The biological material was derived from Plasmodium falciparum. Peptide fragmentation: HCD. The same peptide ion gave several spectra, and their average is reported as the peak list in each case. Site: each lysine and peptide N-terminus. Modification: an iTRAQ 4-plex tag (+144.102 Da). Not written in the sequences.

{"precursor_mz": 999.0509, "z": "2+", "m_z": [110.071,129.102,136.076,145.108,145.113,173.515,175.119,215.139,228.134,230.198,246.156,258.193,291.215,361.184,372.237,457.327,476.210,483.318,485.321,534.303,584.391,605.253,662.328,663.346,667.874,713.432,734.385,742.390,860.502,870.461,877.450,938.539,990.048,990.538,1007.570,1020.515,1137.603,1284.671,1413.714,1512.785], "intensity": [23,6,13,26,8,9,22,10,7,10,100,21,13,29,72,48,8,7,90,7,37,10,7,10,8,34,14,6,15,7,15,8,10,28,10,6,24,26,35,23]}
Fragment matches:
mz,ion
145.108,tag ion
175.119,y1
228.134,internal NI
230.198,a1
246.156,y2
258.193,b1
361.184,y3
372.237,b2
457.327,a3
476.210,y4
485.321,b3
584.391,b4
605.253,y5
713.432,b5
860.502,b6
870.461,y13²⁺
877.450,y6
990.048,prec-H2O²⁺
990.538,y7
1007.570,b7
1137.603,y8
1284.671,y9
1413.714,y10
1512.785,y11
Best hit: LNIVEFFIKEDDAR 0.99
Chemical formula: C86[13C]6H145N21[15N]2O26
Monoisotopic mass: 1996.0873 Da
Explained intensity: 82%
Backbone bonds with an ion: 13 of 13